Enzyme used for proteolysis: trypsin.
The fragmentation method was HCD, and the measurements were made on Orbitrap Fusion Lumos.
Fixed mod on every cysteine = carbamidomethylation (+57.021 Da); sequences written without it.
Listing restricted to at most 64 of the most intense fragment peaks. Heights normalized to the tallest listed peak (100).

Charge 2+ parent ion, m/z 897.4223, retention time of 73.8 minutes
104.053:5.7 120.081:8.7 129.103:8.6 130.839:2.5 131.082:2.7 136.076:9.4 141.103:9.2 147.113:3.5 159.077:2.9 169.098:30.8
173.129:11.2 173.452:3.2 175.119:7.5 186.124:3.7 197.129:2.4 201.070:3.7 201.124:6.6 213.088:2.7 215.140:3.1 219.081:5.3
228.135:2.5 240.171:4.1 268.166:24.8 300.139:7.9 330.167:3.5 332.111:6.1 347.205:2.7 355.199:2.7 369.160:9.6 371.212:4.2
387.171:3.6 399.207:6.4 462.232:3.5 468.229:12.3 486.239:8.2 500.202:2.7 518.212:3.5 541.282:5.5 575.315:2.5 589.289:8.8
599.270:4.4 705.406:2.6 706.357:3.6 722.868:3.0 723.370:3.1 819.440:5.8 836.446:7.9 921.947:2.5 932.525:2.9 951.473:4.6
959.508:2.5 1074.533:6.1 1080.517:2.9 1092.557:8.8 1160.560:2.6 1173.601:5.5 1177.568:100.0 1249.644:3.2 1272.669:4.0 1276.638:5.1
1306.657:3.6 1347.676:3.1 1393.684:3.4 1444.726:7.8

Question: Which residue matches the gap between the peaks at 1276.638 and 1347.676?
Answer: The spacing comes out at 71.038. That corresponds to alanine (A), residue mass 71.037.

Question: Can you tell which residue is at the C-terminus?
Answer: That is arginine (R).

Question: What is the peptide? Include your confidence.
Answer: MSMPAVPEDMFVNAVR
Probability: 99%

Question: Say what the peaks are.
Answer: [(1177.568, "y10"), (169.098, "internal PA"), (268.166, "internal PAV"), (141.103, "internal PA-CO"), (589.289, "y10^2"), (120.081, "immonium F"), (300.139, "internal MPA"), (836.446, "y7"), (1444.726, "y13"), (175.119, "y1"), (399.207, "internal MPAV"), (332.111, "b3-H2O"), (104.053, "immonium M"), (219.081, "b2"), (1276.638, "y11"), (951.473, "y8"), (599.270, "b6-H2O"), (201.070, "b2-H2O"), (387.171, "internal SMPA"), (518.212, "b5"), (1347.676, "y12"), (723.370, "y13^2 13C"), (722.868, "y13^2"), (1080.517, "y9"), (500.202, "b5-H2O"), (705.406, "y6"), (197.129, "internal VP")]

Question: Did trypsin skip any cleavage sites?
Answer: None.